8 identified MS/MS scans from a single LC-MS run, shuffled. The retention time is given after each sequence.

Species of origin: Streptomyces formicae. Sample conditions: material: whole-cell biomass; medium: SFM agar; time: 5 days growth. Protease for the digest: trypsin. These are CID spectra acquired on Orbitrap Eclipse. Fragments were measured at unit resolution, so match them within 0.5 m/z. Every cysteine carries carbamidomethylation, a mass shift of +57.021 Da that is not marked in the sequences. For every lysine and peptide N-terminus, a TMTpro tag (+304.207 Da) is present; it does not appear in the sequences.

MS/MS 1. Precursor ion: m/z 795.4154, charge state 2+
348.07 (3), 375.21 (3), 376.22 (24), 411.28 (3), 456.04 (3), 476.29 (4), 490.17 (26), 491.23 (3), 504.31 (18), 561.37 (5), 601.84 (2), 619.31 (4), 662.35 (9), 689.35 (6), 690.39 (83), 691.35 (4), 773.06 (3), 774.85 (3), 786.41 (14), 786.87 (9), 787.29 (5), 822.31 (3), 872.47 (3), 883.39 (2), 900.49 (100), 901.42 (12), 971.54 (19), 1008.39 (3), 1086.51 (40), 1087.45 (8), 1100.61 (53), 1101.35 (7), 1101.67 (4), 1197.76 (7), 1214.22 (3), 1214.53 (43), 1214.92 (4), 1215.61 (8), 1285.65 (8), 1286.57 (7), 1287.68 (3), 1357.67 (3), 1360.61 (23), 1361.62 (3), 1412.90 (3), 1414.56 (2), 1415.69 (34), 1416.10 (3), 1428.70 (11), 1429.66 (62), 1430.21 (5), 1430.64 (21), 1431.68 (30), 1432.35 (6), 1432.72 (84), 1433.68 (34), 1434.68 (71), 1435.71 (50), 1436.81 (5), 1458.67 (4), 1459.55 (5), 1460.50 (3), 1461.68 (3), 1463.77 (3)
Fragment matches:
490.17,y3
619.31,y4
900.49,y7
1086.51,y9
1214.53,y10
376.22,b1
504.31,b2
561.37,b3
971.54,b7
1100.61,b8
1415.69,b10
476.29,a2
662.35,a4
872.47,a6
690.39,b4 or y5
491.23,y3 iso1
901.42,y7 iso1
1087.45,y9 iso1
Matches:
* AQGEPLAEWER [99%]
Eluted at 63.0 min

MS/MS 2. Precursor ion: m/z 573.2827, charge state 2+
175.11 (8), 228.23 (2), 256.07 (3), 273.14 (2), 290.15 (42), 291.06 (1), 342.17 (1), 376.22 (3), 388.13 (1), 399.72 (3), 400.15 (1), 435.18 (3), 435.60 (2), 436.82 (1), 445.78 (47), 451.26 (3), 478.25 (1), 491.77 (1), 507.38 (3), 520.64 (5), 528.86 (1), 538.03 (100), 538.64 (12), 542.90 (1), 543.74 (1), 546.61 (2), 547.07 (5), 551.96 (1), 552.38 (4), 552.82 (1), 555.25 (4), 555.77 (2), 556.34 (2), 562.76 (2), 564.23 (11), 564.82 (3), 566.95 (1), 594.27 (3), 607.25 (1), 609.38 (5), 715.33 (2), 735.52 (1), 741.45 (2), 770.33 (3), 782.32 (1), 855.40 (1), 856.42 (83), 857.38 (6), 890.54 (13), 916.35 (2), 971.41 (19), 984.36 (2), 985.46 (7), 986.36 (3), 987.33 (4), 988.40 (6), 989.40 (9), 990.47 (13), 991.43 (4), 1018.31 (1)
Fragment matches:
175.11,y1
290.15,y2
552.38,y4
770.33,y6
376.22,b1
507.38,b2
594.27,b3
741.45,b4
856.42,b5
971.41,b6
273.14,y2-17
564.23,p-18(2+)
857.38,b5 iso1
Matches:
* AMSFDDR [99%]
Eluted at 54.3 min

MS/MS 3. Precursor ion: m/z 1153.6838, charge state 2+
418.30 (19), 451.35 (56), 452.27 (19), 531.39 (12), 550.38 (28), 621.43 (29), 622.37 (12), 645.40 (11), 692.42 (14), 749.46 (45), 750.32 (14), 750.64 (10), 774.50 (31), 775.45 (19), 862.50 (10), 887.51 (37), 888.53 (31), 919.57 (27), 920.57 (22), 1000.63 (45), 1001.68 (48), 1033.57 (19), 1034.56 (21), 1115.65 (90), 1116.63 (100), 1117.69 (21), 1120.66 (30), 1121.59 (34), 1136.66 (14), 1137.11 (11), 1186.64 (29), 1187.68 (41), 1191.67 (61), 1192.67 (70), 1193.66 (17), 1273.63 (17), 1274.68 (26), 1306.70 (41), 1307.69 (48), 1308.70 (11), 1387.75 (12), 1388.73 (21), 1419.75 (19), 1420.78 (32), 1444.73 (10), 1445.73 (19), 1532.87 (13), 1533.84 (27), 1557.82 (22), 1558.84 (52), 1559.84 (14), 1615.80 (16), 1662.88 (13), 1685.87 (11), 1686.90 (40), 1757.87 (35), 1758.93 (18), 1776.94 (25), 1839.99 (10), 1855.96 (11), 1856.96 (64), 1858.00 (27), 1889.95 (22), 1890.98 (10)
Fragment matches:
451.35,y1
550.38,y2
621.43,y3
692.42,y4
749.46,y5
862.50,y6
919.57,y7
1033.57,y8
1120.66,y9
1191.67,y10
1306.70,y11
1419.75,y12
1532.87,y13
418.30,b1
531.39,b2
645.40,b3
774.50,b4
887.51,b5
1000.63,b6
1115.65,b7
1186.64,b8
1273.63,b9
1387.75,b10
1444.73,b11
1557.82,b12
1685.87,b14
1855.96,b16
452.27,y1 iso1
622.37,y3 iso1
750.32,y5 iso1
775.45,b4 iso1
Matches:
* LLNELLDASNGLGAAVK [99%]
Eluted at 105.5 min

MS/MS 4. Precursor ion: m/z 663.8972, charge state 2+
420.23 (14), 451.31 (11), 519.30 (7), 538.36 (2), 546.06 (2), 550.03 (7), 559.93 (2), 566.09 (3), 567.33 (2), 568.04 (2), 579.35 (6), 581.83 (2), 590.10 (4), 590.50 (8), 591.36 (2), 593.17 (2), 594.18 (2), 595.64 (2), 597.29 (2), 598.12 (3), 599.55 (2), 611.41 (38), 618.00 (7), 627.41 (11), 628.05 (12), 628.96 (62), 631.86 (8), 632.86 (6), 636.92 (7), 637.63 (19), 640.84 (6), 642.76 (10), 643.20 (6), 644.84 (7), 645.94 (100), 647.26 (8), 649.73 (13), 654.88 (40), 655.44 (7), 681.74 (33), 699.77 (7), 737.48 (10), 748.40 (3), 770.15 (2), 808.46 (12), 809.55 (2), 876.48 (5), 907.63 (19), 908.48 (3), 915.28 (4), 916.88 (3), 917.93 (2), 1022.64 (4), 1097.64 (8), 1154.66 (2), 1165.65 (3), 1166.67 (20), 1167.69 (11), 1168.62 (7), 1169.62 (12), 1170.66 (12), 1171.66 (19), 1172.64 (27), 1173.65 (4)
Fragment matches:
451.31,y1
579.35,y2
737.48,y4
808.46,y5
907.63,y6
420.23,b1
519.30,b2
590.50,b3
647.26,b4
748.40,b5
876.48,b6
654.88,p-18(2+)
591.36,b3 iso1
809.55,y5 iso1
908.48,y6 iso1
Matches:
* DVAGTQK [99%]
Eluted at 44.0 min

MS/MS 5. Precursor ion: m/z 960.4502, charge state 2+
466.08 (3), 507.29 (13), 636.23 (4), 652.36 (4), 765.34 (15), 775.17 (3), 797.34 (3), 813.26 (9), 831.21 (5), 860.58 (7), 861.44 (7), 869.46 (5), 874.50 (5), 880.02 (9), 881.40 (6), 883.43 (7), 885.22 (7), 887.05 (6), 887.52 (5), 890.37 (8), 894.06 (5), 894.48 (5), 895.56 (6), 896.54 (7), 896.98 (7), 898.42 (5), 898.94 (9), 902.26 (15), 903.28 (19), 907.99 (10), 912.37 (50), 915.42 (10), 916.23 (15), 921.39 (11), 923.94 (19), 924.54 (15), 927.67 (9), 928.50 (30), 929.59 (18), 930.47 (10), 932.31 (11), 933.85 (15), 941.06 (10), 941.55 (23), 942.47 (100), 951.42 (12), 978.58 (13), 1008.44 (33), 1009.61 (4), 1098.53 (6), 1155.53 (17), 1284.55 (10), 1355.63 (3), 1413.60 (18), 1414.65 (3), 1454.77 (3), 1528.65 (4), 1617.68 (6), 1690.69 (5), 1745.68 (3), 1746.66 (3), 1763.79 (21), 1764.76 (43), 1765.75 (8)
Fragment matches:
466.08,y4
652.36,y6
912.37,y8
1098.53,y10
1155.53,y11
1284.55,y12
1413.60,y13
1528.65,y14
507.29,b2
636.23,b3
765.34,b4
1008.44,b7
1355.63,b10
1454.77,b11
1617.68,b12
1745.68,b14
797.34,y7-18
894.48,y8-18
895.56,y8-17
951.42,p-18(2+)
1009.61,b7 iso1
1414.65,y13 iso1
1746.66,b14 iso1
Matches:
* SDEEGGEPYSVYAGR [99%]
Eluted at 53.8 min

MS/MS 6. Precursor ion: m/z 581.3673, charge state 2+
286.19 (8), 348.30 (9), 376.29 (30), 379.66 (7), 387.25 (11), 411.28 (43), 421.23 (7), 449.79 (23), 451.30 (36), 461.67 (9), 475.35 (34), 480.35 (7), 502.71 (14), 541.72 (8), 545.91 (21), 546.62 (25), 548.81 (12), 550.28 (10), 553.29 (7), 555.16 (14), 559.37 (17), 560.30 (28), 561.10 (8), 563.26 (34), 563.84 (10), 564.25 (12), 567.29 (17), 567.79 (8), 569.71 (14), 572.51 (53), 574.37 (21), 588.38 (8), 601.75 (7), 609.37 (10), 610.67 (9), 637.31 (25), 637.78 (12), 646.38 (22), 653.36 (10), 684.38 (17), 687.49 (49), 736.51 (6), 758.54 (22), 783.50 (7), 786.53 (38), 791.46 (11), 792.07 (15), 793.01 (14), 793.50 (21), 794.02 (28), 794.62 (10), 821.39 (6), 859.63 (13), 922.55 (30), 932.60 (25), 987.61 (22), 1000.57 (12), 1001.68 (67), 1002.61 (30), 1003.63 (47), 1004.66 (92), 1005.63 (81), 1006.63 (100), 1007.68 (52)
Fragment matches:
588.38,y6
687.49,y7
786.53,y8
376.29,b1
574.37,b3
758.54,b5
859.63,b6
987.61,b8
286.19,y3-17
387.25,y4-17
348.30,a1
475.35,b2 or y5
572.51,p-18(2+)
Matches:
* AVVLATGAR [99%]
Eluted at 57.3 min

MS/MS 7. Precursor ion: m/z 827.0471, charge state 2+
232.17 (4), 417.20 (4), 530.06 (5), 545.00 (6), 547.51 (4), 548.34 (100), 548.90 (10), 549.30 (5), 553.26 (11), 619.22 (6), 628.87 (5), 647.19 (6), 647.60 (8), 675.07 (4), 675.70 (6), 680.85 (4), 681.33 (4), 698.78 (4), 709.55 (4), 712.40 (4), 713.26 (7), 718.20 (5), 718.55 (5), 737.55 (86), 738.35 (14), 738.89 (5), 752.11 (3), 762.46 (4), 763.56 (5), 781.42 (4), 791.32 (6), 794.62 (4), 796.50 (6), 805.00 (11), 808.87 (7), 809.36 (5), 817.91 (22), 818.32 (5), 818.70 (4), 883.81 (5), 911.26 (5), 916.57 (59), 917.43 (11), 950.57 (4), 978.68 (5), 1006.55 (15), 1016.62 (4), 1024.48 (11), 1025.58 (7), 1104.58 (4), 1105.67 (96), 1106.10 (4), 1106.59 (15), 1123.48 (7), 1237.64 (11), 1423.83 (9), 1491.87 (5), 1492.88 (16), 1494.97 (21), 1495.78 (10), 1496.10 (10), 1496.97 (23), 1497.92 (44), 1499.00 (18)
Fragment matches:
548.34,y2
718.55,y4
916.57,y6
737.55,b1
1006.55,b4
1105.67,b5
553.26,b5(2+)
709.55,a1
978.68,a4
817.91,p-18(2+)
917.43,y6 iso1
Matches:
* KPTAVPK [95%]
Eluted at 48.7 min

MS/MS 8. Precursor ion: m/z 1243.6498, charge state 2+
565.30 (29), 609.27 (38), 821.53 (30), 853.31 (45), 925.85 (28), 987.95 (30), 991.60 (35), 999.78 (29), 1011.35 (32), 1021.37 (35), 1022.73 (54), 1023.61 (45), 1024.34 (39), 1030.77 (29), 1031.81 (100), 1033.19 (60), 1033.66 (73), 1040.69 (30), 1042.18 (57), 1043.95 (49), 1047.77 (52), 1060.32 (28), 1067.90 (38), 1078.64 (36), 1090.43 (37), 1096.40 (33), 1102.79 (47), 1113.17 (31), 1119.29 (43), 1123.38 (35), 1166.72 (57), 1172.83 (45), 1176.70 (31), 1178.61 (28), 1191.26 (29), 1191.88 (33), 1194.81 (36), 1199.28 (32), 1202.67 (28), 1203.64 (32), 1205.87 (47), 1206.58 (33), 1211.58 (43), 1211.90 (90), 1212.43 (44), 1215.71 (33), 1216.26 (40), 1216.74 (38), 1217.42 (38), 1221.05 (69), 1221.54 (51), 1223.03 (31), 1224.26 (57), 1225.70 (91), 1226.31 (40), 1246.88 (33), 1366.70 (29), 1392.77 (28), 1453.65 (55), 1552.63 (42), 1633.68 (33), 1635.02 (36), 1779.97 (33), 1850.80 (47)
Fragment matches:
609.27,y4
853.31,y6
1366.70,y11
1453.65,y12
1552.63,y13
1779.97,y15
1850.80,y16
925.85,y16(2+)
565.30,b2
821.53,b5
1033.66,b7
Matches:
* FLAANLVSEGLVDEDTFWR [99%]
Eluted at 107.3 min